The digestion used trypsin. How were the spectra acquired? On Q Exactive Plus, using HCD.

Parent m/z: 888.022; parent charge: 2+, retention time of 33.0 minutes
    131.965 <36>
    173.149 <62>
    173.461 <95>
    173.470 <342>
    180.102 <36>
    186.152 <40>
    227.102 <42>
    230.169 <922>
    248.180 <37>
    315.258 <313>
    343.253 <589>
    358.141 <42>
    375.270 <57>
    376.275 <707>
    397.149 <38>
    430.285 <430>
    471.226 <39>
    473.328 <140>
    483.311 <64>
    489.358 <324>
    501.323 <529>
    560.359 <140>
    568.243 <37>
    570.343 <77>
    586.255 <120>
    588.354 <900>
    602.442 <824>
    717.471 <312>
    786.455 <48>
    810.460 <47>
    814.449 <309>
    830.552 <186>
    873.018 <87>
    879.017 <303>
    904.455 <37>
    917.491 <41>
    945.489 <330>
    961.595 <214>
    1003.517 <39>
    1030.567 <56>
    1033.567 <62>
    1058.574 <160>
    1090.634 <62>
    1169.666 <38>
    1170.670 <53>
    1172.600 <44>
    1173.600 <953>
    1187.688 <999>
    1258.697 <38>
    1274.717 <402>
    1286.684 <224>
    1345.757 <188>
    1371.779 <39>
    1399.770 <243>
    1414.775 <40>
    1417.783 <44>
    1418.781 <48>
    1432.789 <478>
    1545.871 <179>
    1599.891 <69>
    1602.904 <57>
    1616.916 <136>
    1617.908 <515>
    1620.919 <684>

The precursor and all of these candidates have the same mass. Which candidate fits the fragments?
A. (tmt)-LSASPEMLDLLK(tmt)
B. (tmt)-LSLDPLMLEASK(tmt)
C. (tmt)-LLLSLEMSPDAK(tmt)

A fits best. Matched b and y ions stand at 21 for A, 6 for B and 4 for C.

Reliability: 99%
Fragment annotation: 227.10 internal-PE, 230.17 cleaved tag, 315.26 a1, 343.25 b1, 358.14 internal-PEM, 376.28 y1, 430.29 b2, 471.23 internal-PEML, 473.33 a3, 483.31 b3-H2O, 489.36 y2, 501.32 b3, 560.36 a4, 570.34 b4-H2O, 586.26 internal-PEMLD, 588.35 b4, 602.44 y3, 717.47 y4, 786.46 a6, 814.45 b6, 830.55 y5, 879.02 precursor-H2O^2, 917.49 a7, 945.49 b7, 961.60 y6, 1058.57 b8, 1090.63 y7, 1170.67 y8-NH3, 1173.60 b9, 1187.69 y8, 1258.70 a10, 1274.72 y9, 1286.68 b10, 1345.76 y10, 1371.78 a11, 1399.77 b11, 1414.78 y11-H2O, 1432.79 y11